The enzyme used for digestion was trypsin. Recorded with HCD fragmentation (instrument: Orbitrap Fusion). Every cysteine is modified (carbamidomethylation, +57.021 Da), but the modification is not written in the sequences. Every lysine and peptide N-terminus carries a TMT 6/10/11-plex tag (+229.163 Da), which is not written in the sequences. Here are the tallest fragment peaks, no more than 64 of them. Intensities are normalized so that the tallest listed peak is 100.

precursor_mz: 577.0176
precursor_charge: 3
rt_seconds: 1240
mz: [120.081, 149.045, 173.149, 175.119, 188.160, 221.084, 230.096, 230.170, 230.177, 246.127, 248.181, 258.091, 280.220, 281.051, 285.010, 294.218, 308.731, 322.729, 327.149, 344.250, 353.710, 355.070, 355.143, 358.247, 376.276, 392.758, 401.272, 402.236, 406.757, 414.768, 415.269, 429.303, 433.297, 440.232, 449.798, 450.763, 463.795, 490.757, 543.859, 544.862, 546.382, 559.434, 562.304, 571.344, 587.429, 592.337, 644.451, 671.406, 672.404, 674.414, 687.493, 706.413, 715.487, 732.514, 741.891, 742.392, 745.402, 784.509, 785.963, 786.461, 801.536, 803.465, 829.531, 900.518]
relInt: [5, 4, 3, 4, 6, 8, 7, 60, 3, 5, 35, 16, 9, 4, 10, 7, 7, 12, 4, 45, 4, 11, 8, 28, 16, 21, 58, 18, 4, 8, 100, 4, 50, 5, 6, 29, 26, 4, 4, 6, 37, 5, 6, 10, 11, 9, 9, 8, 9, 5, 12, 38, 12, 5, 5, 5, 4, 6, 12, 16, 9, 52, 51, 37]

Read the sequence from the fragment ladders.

Precursor: m/z 577.0176; charge: 3+; neutral mass: 1728.031 Da.

Reading the y ions from the C-terminus, with water plus a proton (19.018) as the start:
y1 376.276: +357.258 = K(+229.16)
y2 433.297: +57.021 = G
y3 546.382: +113.085 = L/I
y4 706.413: +160.031 = C(+57.02)
y5 803.465: +97.052 = P
y6 900.518: +97.053 = P
Remainder from the last y ion to MH+: 828.52 = residues left unassigned

b ladder from the N-terminus, baseline proton = 1.007:
b1 587.429: +586.422 = K(+229.16) with the terminal +229.16
b2 644.451: +57.022 = G
b3 715.487: +71.036 = A
b4 829.531: +114.044 = N

We match the spectrum to KGANPPCLGK, calculated mass 1728.032 Da. These steps cannot tell L from I.

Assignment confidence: 0.99
Marked peaks: 230.096 internal-PC-CO; 230.170 intact tag; 258.091 internal-PC; 294.218 b1^2+; 322.729 b2^2+; 353.710 y4^2+; 355.143 internal-PPC; 358.247 b3^2+; 376.276 y1; 402.236 y5^2+; 406.757 b4-NH3^2+; 415.269 b4^2+; 433.297 y2; 450.763 y6^2+; 463.795 b5^2+; 546.382 y3; 559.434 a1; 571.344 parent-NH3^3+; 587.429 b1; 592.337 b7^2+; 644.451 b2; 687.493 a3; 706.413 y4; 715.487 b3; 801.536 a4; 803.465 y5; 829.531 b4; 900.518 y6